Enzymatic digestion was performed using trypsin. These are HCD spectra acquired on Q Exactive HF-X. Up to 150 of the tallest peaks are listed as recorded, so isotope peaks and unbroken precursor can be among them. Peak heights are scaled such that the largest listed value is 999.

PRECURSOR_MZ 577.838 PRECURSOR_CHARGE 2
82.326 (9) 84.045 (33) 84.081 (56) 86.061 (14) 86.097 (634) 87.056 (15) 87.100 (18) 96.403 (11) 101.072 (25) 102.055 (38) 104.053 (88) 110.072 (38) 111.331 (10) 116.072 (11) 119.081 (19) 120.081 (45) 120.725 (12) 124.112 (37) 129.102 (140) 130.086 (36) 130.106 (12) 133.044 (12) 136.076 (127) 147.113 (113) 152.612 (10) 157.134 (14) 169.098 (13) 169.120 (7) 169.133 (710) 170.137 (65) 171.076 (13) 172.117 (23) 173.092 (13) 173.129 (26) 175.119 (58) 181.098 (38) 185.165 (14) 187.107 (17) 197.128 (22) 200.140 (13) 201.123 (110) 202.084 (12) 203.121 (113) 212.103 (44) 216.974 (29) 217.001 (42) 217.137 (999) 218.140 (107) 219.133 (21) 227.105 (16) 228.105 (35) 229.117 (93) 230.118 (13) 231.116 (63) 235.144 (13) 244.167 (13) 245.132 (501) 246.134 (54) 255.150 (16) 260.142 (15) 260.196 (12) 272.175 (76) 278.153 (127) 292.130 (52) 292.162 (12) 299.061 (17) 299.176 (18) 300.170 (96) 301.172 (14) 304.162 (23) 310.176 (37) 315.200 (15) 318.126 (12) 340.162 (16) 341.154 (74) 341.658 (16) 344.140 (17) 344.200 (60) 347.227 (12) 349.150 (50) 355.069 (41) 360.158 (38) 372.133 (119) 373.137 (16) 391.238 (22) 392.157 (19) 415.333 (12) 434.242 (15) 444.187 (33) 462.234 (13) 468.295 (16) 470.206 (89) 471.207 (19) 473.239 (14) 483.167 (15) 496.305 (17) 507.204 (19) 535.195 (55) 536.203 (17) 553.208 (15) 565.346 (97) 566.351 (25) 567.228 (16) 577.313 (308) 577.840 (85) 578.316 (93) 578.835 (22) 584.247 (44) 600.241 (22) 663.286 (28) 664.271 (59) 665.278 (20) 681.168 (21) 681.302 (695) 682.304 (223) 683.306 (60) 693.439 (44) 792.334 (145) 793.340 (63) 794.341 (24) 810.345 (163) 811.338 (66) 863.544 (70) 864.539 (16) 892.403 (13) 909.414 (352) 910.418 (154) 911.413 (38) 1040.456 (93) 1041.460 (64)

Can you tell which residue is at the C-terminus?
R = arginine.

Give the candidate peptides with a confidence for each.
{"YQGIKPPVPR": "very strong"}

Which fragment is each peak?
175.119 → y1
272.175 → y2
468.295 → y4
565.346 → y5
693.439 → y6
347.227 → y6 2+
863.544 → y8
496.305 → y9 2+
292.130 → b2
349.150 → b3
462.234 → b4
344.200 → b6 2+
434.242 → a4
577.840 → parent 2+
84.045 → imm. Q-NH3
84.081 → imm. K-NH3
86.097 → imm. L/I
101.072 → imm. Q
136.076 → imm. Y
87.100 → imm. L/I isotope
566.351 → y5 isotope

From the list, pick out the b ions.
b2, b3, b4 and b6.

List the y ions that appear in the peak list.
y1, y2, y4, y5, y6, y8 and y9.

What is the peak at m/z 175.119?
The ion at m/z 175.119 is y1, corresponding to the last residue (R), charge 1+.

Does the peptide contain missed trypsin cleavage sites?
Zero.